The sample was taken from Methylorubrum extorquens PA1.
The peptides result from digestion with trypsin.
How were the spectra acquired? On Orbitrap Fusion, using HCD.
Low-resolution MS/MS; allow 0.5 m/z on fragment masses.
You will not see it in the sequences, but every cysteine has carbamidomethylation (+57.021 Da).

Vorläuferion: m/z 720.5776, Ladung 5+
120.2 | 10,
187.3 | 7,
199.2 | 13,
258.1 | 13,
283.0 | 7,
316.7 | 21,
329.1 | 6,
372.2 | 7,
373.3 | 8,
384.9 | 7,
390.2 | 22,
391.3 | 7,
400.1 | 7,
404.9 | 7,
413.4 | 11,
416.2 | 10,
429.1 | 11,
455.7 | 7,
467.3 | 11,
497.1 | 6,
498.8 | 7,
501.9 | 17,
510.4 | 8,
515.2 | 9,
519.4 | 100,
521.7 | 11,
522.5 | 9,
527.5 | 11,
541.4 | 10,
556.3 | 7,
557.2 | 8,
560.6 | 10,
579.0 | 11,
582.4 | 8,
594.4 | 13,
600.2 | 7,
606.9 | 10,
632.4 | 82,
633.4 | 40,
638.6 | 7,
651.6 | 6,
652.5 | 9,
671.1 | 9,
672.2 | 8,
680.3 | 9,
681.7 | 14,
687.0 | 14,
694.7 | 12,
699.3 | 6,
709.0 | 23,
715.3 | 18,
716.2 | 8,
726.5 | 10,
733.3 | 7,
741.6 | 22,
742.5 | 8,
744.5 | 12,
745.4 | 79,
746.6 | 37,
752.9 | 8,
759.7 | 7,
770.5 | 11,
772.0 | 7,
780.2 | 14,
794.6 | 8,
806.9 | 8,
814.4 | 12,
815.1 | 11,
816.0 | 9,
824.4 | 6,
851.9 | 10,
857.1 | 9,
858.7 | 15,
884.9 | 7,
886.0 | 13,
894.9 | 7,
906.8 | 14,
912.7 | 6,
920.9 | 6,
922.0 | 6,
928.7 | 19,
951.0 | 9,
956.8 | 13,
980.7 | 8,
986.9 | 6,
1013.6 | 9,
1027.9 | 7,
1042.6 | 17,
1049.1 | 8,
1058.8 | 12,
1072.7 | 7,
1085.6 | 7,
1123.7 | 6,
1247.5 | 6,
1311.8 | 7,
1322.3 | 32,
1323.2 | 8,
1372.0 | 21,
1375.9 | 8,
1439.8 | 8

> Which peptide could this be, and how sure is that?
- LGRPVAFGEDCVGEAAASAIAALKDGDVILLENTR | 0.99

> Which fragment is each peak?
| m/z | ion |
|---|---|
| 120.2 | immonium F |
| 258.1 | y2-H2O |
| 316.7 | y5++ |
| 372.2 | y3-H2O |
| 390.2 | y3 |
| 391.3 | y3 iso1 |
| 519.4 | y4 |
| 521.7 | b10++ |
| 594.4 | b6 |
| 632.4 | y5 |
| 633.4 | y5 iso1 |
| 687.0 | y12++ |
| 741.6 | b7 |
| 742.5 | b7 iso1 |
| 744.5 | b14++ |
| 745.4 | y6 |
| 746.6 | y6 iso1 |
| 858.7 | y7 |
| 906.8 | y17++ |
| 1042.6 | b10 |
| 1072.7 | y9 |

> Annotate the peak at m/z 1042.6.
It is b10 at m/z 1042.6: the first 10 residues (LGRPVAFGED), charge 1+.

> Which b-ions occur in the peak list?
b6, b7, b10 and b14.